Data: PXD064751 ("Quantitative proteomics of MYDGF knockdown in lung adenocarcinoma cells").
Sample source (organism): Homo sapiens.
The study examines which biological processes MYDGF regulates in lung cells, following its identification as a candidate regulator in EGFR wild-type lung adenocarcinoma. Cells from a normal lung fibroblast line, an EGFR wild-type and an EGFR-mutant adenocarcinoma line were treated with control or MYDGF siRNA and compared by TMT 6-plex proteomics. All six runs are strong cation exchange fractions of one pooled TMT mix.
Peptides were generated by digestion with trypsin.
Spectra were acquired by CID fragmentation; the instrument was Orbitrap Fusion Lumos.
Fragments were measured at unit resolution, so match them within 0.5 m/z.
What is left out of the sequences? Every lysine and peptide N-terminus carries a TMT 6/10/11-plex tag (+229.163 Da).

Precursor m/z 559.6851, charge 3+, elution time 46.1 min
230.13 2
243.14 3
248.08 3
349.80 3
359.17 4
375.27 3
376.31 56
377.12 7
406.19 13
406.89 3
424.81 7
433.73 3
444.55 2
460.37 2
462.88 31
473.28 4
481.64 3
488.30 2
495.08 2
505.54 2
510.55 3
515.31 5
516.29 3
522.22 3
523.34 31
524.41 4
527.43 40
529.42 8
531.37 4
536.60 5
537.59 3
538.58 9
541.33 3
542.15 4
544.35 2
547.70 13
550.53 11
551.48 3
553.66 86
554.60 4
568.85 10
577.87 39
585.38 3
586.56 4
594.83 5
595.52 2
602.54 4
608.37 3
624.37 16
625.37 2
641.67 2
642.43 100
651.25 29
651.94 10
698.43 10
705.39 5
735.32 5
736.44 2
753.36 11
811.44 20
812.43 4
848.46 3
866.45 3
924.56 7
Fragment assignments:
* 376.31 = y1 +K
* 523.34 = y2 +F
* 624.37 = y3 +T
* 753.36 = y4 +E
* 866.45 = y5 +L
* 433.73 = y5++
* 585.38 = b4
* 698.43 = b5 +I
* 811.44 = b6 +L
* 406.19 = b6++
* 924.56 = b7 +L
* 462.88 = b7++
* 527.43 = b8++ +E
* 577.87 = b9++ +T
* 651.25 = b10++ +F
* 568.85 = b9-H2O++
* 642.43 = b10-H2O++
* 553.66 = prec-H2O+++
* 377.12 = y1 13C
* 524.41 = y2 13C
* 625.37 = y3 13C
* 812.43 = b6 13C
Possible identities:
#1 LGANILLETFK: 0.99
Precursor error: +3.4 ppm | Bonds covered: 7 of 10 | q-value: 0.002 | Species: Homo sapiens | Measured neutral mass: 1676.033 Da